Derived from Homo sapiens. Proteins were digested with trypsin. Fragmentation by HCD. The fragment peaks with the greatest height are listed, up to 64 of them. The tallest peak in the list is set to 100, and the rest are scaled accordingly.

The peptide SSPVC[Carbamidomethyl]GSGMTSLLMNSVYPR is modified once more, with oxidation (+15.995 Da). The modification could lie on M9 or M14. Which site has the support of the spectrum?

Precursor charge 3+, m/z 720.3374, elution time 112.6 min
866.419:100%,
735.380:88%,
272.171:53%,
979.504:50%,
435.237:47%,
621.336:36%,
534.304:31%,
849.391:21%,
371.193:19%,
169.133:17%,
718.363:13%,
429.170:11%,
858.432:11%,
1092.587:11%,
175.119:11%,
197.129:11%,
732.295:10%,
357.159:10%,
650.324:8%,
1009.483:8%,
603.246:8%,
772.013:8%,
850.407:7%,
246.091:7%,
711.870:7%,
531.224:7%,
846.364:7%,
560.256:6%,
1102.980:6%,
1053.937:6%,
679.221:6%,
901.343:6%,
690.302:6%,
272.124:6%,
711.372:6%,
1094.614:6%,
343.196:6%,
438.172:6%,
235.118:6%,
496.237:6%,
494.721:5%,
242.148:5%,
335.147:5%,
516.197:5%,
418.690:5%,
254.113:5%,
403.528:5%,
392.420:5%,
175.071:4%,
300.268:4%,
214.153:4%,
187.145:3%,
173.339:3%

Assigned site M9: SSPVC[Carbamidomethyl]GSGM[Oxidation]TSLLMNSVYPR. A fit to y7 at 866.419, y8 at 979.504 and y9 at 1092.587 is obtained with M9 and not with M14.

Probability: 99%
What each peak is:
169.133 internal-PV-CO
175.071 b2
175.119 y1
197.129 internal-PV
246.091 internal-MN
254.113 b3-H2O
272.124 b3
272.171 y2
343.196 a4
357.159 internal-PVC[Carbamidomethyl]
371.193 b4
435.237 y3
531.224 b5
534.304 y4
621.336 y5
732.295 b8
735.380 y6
849.391 y7-NH3
866.419 y7
979.504 y8
1092.587 y9